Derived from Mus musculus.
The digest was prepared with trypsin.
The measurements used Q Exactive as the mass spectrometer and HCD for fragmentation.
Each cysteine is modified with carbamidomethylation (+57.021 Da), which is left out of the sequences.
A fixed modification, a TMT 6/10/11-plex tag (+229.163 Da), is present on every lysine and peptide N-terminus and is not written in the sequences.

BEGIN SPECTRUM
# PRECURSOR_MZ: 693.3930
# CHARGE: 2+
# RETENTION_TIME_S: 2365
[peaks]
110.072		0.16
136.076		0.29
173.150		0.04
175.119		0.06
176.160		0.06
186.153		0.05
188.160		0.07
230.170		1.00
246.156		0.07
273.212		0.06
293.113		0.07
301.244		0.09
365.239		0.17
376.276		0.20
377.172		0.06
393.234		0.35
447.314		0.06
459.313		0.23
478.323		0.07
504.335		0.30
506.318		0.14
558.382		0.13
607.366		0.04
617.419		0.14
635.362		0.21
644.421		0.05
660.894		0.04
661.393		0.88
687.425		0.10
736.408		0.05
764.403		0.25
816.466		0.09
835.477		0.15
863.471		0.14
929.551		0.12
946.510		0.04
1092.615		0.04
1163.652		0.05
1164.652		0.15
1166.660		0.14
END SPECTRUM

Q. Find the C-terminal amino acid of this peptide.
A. K, that is, lysine.

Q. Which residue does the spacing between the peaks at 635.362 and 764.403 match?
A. Peak-to-peak difference 129.041; matches glutamate (E), residue mass 129.043.

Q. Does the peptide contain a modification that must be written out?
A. Yes, the peptide has oxidation on M6.

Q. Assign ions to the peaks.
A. 376.276 is y1 +K; 393.234 is b1 +Y; 506.318 is b2 +L; 635.362 is b3 +E; 764.403 is b4 +E; 863.471 is b5 +V; 459.313 is y2-CH4SO; 558.382 is y3-CH4SO; 687.425 is y4-CH4SO; 816.466 is y5-CH4SO; 929.551 is y6-CH4SO; 946.510 is b6-CH4SO; 365.239 is a1; 478.323 is a2; 607.366 is a3; 736.408 is a4; 835.477 is a5; 661.393 is precursor-CH4SO++; 136.076 is immonium Y; 230.170 is intact tag

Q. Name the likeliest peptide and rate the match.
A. YLEEVM[Oxidation]K
Assignment confidence: confident

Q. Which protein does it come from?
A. Phosphoacetylglucosamine mutase (Pgm3, Q9CYR6), residues 337 to 343.

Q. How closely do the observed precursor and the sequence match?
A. Compared with the calculated m/z (693.3912), the error amounts to +2.6 ppm.